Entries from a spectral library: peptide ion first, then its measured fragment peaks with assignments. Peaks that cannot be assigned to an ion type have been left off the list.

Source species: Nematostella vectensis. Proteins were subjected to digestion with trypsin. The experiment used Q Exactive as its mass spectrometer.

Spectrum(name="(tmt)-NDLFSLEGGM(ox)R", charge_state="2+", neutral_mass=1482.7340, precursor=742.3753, peak_list=[(112.0868, 119, "immonium R-NH3"), (120.0805, 71, "immonium F"), (158.0919, 209, "y1-NH3"), (175.1183, 449, "y1"), (230.1693, 596, "whole tag"), (316.2169, 133, "a1"), (344.2117, 213, "b1"), (372.1976, 596, "y4-CH4SO"), (436.1951, 78, "y4"), (459.2384, 999, "b2"), (572.3221, 357, "b3"), (691.3956, 141, "a4"), (719.3892, 300, "b4"), (778.4254, 78, "a5"), (788.4119, 143, "b5-H2O"), (806.4214, 375, "b5"), (848.4229, 210, "y8-CH4SO"), (891.5089, 80, "a6"), (901.4953, 103, "b6-H2O"), (919.5057, 228, "b6"), (961.5063, 648, "y9-CH4SO"), (1020.5531, 81, "a7"), (1048.5469, 381, "b7"), (1076.5321, 186, "y10-CH4SO"), (1105.5686, 96, "b8"), (1162.5906, 159, "b9")])
Match confidence: 99%